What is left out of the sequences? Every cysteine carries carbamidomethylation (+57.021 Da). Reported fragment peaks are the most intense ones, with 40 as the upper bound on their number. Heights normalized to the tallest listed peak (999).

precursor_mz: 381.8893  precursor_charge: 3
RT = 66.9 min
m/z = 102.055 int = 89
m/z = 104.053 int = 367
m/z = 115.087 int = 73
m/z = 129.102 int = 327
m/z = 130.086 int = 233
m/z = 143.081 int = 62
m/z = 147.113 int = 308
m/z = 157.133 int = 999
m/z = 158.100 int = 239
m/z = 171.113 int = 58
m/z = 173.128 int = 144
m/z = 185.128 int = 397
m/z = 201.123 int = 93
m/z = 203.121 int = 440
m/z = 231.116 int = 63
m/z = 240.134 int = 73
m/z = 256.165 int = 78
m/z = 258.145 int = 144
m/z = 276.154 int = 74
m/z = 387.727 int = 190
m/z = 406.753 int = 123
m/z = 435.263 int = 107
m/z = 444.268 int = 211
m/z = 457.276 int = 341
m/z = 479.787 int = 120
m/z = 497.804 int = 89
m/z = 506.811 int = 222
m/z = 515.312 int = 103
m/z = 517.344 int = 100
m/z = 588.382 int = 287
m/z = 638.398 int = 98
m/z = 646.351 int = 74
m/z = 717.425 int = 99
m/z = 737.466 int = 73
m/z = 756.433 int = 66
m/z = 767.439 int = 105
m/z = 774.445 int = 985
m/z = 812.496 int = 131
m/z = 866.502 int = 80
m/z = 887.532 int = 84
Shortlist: {"MVTPRGIIEK": 0.99}
Modifications: none
Formula: C50H90N14O14S
Calculated monoisotopic mass: 1142.6482 Da
Mass error: -1.8 ppm
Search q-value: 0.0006
Protein's organism: Homo sapiens
Order not shown by the fragments: P4-I8
Fragment ions: immonium E (102.055) | immonium M (104.053) | y1-H2O+ (129.102) | y1-NH3+ (130.086) | y1+ (147.113) | a2+ (203.121) | b2+ (231.116) | y2-H2O+ (258.145) | y2+ (276.154) | y7++ (406.753) | y8++ (457.276) | y9-H2O++ (497.804) | y9++ (506.811) | y7+ (812.496)
Likely also present: LAAIGEATRLK (3+, m/z 381.57): b2+ (185.128) | b3+ (256.165) | y4+ (517.344) | y5+ (588.382) | y6+ (717.425) | y7+ (774.445) | y8+ (887.532)

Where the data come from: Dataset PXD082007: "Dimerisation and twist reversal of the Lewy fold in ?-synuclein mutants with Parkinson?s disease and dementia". The sample is from Homo sapiens. Sample details: material: brain; extract: sarkosyl-insoluble fraction; method: label-free LC-MS/MS, Q Exactive Plus. The protease used was trypsin. These are HCD spectra.